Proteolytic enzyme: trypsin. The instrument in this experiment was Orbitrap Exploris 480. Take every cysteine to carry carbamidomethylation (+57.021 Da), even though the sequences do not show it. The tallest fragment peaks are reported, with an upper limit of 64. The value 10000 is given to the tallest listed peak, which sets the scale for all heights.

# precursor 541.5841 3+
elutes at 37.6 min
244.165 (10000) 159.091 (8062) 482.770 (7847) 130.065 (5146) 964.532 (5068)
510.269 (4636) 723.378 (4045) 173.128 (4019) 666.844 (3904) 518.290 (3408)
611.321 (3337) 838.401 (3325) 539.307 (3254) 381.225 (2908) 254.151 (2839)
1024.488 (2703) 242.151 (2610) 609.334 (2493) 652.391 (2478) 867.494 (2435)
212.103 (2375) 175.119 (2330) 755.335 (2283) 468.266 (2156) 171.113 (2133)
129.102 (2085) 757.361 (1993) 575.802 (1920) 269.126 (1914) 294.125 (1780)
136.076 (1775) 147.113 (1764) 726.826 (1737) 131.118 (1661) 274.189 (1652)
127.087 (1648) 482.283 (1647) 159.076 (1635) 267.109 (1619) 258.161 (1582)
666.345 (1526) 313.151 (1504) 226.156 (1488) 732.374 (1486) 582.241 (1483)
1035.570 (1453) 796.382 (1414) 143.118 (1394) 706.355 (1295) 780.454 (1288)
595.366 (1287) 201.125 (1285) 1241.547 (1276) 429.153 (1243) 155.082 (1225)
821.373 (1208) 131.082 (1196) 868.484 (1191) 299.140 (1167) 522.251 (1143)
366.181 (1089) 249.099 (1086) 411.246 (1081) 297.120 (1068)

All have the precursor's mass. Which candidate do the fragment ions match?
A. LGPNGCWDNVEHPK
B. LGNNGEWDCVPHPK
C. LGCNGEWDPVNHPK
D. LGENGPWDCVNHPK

Answer: A (LGPNGCWDNVEHPK).

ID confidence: secure, 99%
Ions assigned:
- 147.11: y1+
- 244.17: y2+
- 381.23: y3+
- 510.27: y4+
- 609.33: y5+
- 723.38: y6+
- 838.40: y7+
- 1024.49: y8+
- 1241.55: y10+
- 726.83: y12++
- 755.34: y13++
- 171.11: b2+
- 129.10: y1-H2O+
- 226.16: y2-H2O+
- 706.36: y6-NH3+
- 821.37: y7-NH3+
- 582.24: b6-NH3+
- 143.12: a2+
- 269.13: int. GPN
- 366.18: int. VEH
- 159.09: imm W